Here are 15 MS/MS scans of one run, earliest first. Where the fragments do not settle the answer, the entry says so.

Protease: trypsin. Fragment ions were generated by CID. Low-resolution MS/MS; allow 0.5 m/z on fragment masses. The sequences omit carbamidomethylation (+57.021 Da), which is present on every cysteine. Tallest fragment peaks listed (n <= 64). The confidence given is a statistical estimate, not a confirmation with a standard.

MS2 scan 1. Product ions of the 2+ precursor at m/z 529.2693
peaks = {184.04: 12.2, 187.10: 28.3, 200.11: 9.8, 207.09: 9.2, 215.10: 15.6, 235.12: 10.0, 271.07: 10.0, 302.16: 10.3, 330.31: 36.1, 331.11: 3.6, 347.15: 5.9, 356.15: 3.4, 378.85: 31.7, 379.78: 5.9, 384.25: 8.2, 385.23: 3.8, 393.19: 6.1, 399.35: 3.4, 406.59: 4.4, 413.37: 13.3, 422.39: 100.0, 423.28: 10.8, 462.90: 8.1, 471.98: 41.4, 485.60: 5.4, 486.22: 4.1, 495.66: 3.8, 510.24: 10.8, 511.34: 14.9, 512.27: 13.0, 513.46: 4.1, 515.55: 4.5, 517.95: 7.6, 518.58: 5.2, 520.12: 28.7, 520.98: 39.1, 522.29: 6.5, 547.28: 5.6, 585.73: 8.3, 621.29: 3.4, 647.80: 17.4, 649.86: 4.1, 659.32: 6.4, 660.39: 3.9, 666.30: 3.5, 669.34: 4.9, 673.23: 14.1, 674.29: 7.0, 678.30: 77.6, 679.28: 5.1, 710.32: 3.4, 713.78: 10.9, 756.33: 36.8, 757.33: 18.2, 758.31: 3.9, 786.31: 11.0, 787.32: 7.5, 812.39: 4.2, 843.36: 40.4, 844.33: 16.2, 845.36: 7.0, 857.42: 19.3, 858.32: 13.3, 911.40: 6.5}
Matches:
1. DVSPHEFVK, probability 0.98
Bonds covered: 8 of 8 | Precursor neutral mass: 1056.524 Da | Residues whose order the peaks leave open: none
Interpreted peaks: 422.39: y7²⁺ | 471.98: y8²⁺ | 843.36: y7 | 756.33: y6 | 330.31: y5²⁺ | 378.85: y6²⁺ | 520.12: precursor-H2O²⁺ | 187.10: a2 | 757.33: y6+i | 844.33: y7+i | 215.10: b2 | 302.16: b3 | 522.29: y4 | 911.40: b8 | 659.32: y5 | 393.19: y3 | 812.39: b7

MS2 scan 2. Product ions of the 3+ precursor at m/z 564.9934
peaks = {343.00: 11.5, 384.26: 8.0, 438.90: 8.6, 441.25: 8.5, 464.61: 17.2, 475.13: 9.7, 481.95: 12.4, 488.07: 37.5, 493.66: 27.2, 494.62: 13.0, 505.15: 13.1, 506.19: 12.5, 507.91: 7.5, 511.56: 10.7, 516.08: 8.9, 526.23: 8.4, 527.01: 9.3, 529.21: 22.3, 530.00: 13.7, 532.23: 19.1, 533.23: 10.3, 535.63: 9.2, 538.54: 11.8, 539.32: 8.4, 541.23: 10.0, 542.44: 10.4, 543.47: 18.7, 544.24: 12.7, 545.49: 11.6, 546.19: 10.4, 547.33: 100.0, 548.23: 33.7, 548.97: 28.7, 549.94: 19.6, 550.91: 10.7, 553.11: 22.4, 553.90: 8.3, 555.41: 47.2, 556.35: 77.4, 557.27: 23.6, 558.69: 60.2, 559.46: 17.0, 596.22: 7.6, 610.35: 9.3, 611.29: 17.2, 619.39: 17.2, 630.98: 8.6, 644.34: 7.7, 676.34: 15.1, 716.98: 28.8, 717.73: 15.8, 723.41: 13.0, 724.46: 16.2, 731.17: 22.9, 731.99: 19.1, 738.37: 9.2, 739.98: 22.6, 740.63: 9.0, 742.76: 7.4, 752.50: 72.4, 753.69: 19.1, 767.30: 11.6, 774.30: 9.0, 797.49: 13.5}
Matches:
1. VDQLKPGTSGHTLIVK, probability 0.95
Bonds covered: 6 of 15 | Precursor neutral mass: 1691.958 Da | Residues whose order the peaks leave open: Q3-L4, P6-G7, T8-I14, V15-K16
Interpreted peaks: 556.35: y5-NH3 or a5 | 555.41: y11²⁺ | 739.98: y14²⁺ | 619.39: y12²⁺ | 724.46: b14²⁺ | 797.49: y15²⁺ | 738.37: b7

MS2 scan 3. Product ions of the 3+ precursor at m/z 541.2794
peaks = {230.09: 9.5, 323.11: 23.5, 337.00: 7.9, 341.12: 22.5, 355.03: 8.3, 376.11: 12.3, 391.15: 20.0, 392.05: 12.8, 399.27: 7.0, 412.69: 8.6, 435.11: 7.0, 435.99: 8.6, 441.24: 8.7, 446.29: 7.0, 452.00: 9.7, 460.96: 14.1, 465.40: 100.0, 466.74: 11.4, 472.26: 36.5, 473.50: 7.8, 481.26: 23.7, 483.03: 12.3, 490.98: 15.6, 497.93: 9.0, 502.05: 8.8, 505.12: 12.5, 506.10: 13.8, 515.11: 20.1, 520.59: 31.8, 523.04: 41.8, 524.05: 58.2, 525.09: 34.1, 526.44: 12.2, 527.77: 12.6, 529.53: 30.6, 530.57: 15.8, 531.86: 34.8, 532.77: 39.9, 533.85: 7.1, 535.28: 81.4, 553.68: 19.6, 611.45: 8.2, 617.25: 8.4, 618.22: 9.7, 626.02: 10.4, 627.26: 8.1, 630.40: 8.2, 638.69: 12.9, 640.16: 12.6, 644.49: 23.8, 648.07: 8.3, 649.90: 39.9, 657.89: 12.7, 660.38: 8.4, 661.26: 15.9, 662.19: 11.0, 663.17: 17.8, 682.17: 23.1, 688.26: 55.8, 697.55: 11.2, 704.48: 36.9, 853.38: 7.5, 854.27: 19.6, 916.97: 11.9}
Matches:
1. LPHLTVYGTDYNTK, probability 0.75
Precursor neutral mass: 1620.816 Da
Interpreted peaks: 535.28: precursor-H2O³⁺ | 688.26: b12²⁺ | 481.26: y8²⁺ | 661.26: b6 | 640.16: y5 | 441.24: b8²⁺ | 412.69: b7²⁺

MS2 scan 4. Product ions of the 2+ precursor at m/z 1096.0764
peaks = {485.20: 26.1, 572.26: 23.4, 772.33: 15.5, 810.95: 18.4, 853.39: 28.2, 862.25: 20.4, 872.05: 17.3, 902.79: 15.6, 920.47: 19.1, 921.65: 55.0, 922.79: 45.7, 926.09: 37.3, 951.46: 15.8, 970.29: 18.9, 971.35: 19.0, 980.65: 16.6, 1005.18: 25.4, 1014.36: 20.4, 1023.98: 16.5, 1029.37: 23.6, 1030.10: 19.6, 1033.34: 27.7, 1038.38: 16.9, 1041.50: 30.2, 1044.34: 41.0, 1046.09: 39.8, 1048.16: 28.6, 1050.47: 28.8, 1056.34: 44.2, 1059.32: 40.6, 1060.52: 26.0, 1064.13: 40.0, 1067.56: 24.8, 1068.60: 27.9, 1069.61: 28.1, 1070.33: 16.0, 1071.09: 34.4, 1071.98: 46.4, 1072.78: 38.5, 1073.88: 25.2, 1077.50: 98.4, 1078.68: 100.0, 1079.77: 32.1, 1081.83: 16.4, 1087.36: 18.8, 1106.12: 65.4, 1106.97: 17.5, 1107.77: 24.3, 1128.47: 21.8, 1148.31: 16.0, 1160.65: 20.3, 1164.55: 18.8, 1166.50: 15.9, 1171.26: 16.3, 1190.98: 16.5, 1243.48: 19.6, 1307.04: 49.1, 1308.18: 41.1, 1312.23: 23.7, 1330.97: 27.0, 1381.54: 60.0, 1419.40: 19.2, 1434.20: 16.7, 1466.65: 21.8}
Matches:
1. LQNLAGQHSDILESLSPNVR, probability 0.40
Precursor neutral mass: 2190.138 Da
Interpreted peaks: 485.20: y4 | 572.26: y5 | 1466.65: y13 | 1014.36: y9 | 862.25: b8 or y16²⁺ | 1160.65: b11-NH3 | 1087.36: precursor-H2O²⁺ | 772.33: y7

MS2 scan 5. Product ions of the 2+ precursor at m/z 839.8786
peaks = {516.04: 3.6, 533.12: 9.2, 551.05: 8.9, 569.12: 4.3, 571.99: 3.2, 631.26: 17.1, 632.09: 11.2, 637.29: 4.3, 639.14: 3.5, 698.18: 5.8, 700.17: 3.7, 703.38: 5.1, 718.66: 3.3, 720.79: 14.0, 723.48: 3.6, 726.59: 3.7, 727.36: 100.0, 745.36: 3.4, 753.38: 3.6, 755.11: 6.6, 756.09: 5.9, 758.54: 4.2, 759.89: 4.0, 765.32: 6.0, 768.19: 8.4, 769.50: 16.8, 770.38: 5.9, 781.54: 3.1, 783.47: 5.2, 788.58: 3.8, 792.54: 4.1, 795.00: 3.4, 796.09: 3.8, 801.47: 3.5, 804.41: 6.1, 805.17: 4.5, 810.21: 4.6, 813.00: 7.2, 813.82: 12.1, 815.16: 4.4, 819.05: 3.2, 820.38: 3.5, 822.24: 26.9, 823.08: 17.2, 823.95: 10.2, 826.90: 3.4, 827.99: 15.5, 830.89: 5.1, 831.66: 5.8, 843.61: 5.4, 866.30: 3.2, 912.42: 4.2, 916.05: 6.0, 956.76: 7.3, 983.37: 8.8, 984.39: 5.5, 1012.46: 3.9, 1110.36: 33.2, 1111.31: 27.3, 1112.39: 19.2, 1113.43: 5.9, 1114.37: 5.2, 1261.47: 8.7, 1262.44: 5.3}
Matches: unassigned
Precursor neutral mass: 1677.743 Da

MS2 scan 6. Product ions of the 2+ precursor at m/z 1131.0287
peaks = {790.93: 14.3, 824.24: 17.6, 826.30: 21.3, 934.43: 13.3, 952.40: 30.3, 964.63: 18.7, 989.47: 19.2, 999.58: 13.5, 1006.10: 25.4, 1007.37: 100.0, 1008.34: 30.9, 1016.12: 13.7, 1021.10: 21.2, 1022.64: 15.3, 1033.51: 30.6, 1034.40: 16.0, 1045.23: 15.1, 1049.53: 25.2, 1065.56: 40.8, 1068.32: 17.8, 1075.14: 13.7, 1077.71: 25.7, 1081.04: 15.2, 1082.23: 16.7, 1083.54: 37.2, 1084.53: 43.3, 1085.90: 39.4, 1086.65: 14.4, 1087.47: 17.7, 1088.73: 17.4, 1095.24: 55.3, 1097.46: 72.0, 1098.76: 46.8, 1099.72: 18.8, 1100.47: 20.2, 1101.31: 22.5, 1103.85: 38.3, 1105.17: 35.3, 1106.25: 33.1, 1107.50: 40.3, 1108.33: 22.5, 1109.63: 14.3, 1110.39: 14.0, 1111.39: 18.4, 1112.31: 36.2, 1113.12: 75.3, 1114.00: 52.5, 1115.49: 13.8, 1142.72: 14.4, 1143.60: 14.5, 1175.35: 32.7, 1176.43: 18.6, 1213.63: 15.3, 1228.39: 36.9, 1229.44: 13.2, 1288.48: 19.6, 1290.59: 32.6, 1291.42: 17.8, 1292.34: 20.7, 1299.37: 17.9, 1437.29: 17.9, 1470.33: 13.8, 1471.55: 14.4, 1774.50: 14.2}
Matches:
1. TAMAISSEGNAYLQESQFWK, probability 0.75
2. IAM[Oxidation]SISGEGNGYLQESQFWK, probability 0.05
The evidence is split between these peptides.
Precursor neutral mass: 2260.043 Da
Interpreted peaks (best match): 1065.56: y8 | 1228.39: y9 | 1033.51: b11 | 952.40: y7 | 824.24: y6 | 1034.40: b11+i | 1045.23: y18²⁺ | 934.43: y7-H2O or a10 | 1229.44: y9+i

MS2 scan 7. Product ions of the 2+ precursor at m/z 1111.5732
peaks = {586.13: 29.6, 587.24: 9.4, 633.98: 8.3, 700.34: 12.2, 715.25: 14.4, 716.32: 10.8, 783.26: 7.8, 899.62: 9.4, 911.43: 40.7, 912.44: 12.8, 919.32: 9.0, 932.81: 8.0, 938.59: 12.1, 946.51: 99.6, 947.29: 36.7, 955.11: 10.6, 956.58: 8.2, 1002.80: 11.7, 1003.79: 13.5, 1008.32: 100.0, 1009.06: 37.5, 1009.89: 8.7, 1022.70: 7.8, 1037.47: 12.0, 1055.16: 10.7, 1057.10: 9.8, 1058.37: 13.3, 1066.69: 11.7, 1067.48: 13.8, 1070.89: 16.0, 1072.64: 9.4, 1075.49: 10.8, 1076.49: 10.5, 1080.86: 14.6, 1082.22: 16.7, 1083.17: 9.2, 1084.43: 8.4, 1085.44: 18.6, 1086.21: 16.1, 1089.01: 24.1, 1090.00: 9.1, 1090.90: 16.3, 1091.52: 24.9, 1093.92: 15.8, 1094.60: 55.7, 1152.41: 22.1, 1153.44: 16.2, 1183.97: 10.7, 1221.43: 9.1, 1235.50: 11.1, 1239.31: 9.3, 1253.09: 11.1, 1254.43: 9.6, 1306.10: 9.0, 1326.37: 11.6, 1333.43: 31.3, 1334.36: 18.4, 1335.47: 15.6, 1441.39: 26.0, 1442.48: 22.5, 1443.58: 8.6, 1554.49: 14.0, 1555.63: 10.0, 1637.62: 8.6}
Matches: not identified
Precursor neutral mass: 2221.132 Da

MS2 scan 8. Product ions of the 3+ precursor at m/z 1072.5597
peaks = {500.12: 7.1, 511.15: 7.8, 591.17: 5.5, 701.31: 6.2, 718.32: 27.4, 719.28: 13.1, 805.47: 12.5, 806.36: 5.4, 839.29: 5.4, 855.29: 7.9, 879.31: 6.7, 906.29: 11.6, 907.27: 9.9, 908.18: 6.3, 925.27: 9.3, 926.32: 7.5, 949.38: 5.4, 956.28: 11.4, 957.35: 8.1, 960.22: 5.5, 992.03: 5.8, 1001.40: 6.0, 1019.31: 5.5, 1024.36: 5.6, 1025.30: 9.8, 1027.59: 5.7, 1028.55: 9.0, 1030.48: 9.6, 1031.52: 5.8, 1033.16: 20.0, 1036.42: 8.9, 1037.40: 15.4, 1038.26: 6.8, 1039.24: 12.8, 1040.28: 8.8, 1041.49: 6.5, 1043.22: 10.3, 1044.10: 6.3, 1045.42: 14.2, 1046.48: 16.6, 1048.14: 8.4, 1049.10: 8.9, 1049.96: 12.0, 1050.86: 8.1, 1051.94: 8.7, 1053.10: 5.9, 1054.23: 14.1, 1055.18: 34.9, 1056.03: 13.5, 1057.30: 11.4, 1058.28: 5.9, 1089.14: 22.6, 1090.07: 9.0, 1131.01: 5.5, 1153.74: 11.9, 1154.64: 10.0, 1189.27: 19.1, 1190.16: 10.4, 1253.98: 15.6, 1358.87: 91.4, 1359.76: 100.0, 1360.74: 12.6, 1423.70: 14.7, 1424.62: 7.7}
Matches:
1. AGLEEPIEAEPELEVPKDLVTPSQLNELR, probability 0.90
Bonds covered: 10 of 28 | Precursor neutral mass: 3214.657 Da | Residues whose order the peaks leave open: A1-E4, P6-I7, P11-V15, P16-L19, P22-R29
Interpreted peaks: 1358.87: y24²⁺ | 1089.14: y19²⁺ | 1189.27: y21²⁺ | 1253.98: y22²⁺ | 1423.70: y25²⁺ | 1039.24: b10 | 805.47: y14²⁺ | 1153.74: y20²⁺ | 906.29: y24³⁺ | 1057.30: y9 | 956.28: y8 | 1030.48: b19²⁺ | 1040.28: b10+i | 957.35: y8+i | 500.12: b5 | 1058.28: y9+i | 839.29: b8

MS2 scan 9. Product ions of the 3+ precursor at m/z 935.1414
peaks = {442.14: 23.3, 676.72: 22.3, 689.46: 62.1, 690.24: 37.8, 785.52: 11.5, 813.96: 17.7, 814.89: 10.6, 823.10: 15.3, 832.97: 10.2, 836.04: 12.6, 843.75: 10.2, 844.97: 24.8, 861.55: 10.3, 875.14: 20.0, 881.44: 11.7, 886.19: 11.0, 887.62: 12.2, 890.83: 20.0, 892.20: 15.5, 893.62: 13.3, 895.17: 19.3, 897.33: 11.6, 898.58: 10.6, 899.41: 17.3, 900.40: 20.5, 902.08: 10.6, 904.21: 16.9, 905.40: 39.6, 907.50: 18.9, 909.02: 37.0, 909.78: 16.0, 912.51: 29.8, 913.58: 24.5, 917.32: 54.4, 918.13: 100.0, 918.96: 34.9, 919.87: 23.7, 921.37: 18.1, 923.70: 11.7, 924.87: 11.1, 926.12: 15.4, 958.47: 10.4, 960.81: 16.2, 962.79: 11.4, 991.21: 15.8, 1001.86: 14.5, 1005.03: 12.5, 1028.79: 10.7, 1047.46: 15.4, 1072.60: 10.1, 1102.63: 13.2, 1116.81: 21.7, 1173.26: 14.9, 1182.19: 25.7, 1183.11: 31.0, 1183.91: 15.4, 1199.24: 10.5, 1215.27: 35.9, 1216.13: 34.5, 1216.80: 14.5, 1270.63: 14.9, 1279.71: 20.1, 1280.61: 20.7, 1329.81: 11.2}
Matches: not identified
Precursor neutral mass: 2802.402 Da

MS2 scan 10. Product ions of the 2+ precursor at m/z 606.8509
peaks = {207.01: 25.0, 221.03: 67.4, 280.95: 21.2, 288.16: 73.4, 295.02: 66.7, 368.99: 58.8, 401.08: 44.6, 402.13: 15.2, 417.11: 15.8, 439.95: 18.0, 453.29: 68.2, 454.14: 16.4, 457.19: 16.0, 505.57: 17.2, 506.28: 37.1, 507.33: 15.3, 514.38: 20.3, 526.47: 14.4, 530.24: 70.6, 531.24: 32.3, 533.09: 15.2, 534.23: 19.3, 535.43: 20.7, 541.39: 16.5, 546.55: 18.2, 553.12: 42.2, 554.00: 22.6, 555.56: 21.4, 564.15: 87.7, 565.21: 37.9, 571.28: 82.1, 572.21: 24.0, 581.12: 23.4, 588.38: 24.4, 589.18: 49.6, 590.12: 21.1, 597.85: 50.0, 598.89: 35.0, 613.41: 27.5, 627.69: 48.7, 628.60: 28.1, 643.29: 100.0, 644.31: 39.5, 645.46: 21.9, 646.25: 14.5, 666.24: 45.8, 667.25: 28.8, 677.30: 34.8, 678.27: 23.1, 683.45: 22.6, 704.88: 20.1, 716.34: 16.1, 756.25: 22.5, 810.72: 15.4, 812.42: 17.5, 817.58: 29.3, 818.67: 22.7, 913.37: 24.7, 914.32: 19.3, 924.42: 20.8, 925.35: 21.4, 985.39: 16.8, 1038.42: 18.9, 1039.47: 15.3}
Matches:
1. GGIDNLIEILR, probability 0.95
Bonds covered: 7 of 10 | Precursor neutral mass: 1211.687 Da | Residues whose order the peaks leave open: G1-I3, D4-N5
Interpreted peaks: 643.29: y5 | 288.16: y2 | 530.24: y4 | 597.85: precursor-H2O²⁺ | 401.08: y3 | 644.31: y5+i | 531.24: y4+i | 683.45: b7 | 756.25: y6 | 925.35: b9 | 1038.42: b10 | 812.42: b8 | 985.39: y8 | 457.19: b5 | 1039.47: b10+i | 402.13: y3+i

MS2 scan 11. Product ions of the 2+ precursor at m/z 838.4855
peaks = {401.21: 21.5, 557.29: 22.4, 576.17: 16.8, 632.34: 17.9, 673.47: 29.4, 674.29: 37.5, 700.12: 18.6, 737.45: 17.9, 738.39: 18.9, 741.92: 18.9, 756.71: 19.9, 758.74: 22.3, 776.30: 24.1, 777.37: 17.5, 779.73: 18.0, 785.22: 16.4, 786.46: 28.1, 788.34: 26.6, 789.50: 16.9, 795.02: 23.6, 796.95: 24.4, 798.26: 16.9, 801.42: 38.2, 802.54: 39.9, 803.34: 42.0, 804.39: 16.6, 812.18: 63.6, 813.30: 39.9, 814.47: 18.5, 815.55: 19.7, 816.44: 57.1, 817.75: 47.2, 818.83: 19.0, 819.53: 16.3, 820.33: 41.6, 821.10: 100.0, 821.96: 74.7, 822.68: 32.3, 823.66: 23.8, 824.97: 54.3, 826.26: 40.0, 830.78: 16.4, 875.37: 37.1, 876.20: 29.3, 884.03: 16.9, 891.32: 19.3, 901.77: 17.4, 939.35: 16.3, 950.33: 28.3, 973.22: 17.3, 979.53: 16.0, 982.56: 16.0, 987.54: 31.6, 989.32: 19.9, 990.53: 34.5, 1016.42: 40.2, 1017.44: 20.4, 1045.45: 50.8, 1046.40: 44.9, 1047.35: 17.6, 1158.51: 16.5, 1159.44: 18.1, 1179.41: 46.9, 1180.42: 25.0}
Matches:
1. LQYLLGISDSAIAALK, probability 0.65
Precursor neutral mass: 1674.956 Da
Interpreted peaks: 1045.45: y11 | 801.42: b7 | 875.37: y9 | 673.47: y7 | 788.34: y8 | 789.50: y8+i | 1158.51: y12

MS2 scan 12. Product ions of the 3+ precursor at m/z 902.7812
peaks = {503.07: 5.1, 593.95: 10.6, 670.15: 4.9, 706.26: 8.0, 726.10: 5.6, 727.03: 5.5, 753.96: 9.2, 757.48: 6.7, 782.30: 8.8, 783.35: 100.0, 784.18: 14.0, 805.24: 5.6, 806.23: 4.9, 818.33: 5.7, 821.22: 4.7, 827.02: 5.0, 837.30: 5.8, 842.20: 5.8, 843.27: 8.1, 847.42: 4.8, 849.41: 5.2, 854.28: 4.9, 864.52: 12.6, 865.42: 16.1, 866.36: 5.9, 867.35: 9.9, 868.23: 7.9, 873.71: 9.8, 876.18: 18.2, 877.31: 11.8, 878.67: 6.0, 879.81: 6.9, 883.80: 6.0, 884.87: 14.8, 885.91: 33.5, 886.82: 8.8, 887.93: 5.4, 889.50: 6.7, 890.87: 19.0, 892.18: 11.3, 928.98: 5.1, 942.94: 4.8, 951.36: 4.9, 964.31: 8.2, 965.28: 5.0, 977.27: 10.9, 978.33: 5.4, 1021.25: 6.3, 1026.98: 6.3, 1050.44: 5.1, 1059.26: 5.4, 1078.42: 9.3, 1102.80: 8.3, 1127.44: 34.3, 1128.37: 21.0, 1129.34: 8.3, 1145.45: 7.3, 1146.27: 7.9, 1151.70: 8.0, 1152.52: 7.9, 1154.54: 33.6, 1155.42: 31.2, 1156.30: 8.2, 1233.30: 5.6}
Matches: no confident match
Precursor neutral mass: 2705.322 Da

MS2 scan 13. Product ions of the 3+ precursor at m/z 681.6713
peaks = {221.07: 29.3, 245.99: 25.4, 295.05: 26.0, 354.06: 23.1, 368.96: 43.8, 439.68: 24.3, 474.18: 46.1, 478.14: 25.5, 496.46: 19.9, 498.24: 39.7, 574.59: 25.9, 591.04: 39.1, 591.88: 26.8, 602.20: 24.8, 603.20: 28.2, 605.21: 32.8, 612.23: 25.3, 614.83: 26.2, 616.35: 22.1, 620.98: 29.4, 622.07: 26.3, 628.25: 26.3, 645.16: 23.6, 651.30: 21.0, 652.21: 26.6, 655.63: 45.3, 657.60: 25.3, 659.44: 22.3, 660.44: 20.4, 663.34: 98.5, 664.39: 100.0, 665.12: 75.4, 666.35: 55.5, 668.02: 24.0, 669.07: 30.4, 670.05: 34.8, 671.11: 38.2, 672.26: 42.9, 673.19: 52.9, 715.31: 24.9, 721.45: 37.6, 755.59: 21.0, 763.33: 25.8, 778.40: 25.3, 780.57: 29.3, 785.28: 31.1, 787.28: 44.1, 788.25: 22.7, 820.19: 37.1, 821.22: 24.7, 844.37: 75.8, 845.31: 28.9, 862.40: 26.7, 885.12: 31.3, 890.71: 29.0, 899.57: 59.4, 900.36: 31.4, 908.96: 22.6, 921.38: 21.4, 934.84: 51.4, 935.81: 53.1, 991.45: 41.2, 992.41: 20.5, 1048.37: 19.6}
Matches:
1. HDVADEASAVWFLQDLAR, probability 0.90
Bonds covered: 8 of 17 | Precursor neutral mass: 2041.992 Da | Residues whose order the peaks leave open: H1-A9, D15-L16
Interpreted peaks: 665.12: b12²⁺ | 899.57: b16²⁺ | 934.84: b17²⁺ | 474.18: y4 | 498.24: b10²⁺ | 721.45: b13²⁺ | 785.28: b14²⁺ | 862.40: y7 | 574.59: y9²⁺ | 245.99: y2 | 715.31: y6 | 602.20: y5 | 439.68: b9-H2O²⁺ | 1048.37: y8

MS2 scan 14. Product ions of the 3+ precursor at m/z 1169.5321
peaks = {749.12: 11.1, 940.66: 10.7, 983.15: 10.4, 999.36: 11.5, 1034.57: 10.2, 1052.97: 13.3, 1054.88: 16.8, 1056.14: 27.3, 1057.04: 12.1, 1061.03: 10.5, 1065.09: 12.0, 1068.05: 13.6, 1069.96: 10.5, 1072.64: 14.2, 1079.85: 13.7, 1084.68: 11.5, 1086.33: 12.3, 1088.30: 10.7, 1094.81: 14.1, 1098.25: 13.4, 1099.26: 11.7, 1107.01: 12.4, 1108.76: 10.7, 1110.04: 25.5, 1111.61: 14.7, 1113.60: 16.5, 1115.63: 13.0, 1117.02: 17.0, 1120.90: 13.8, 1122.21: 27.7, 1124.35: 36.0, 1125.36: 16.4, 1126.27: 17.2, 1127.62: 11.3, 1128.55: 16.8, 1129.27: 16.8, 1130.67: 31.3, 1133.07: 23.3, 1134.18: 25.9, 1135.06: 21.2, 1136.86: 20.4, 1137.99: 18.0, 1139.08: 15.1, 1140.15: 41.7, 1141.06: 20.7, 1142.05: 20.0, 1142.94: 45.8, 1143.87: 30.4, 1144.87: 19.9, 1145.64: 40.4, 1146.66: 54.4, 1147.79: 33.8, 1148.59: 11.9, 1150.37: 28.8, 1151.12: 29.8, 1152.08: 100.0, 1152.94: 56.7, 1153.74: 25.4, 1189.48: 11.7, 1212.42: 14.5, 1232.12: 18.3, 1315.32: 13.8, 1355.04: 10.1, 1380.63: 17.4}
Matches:
1. ASGYGIESGYLNSVEEDLLIMCQVESEDAAEK, probability 0.50
Precursor neutral mass: 3505.574 Da
Interpreted peaks: 1056.14: b20²⁺ | 1380.63: b14-H2O | 1054.88: y18²⁺ | 1212.42: b12 | 1315.32: b24²⁺

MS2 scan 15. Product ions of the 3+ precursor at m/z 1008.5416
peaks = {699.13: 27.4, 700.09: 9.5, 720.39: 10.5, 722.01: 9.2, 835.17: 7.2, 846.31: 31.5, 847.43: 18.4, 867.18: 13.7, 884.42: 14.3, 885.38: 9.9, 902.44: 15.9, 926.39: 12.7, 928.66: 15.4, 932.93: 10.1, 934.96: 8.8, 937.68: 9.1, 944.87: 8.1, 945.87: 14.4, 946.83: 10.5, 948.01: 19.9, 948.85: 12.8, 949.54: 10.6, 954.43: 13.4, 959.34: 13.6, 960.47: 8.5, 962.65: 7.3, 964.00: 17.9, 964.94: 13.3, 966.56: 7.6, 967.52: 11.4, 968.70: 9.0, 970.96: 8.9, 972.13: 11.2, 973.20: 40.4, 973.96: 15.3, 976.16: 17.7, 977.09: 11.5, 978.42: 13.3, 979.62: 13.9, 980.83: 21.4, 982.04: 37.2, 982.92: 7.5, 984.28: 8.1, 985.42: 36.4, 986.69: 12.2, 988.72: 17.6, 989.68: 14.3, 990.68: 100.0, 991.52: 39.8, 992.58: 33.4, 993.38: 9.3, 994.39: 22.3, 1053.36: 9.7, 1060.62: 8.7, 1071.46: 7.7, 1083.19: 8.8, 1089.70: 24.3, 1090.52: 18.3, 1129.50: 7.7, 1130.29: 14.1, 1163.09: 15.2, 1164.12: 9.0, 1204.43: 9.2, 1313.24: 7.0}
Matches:
1. QVIALCQAPFLLDDPNVGLLFPADAVAR, probability 0.90
Bonds covered: 7 of 27 | Precursor neutral mass: 3022.603 Da | Residues whose order the peaks leave open: Q1-A8, P9-L12, P15-V17, G18-L19, P22-R28
Interpreted peaks: 846.31: y8 | 699.13: y7 | 1089.70: b20²⁺ | 948.01: b17²⁺ | 847.43: y8+i | 1163.09: b21²⁺ | 884.42: b8 | 959.34: y9 | 720.39: y14²⁺ | 885.38: b8+i | 700.09: y7+i | 960.47: y9+i | 1129.50: y11 | 835.17: y16²⁺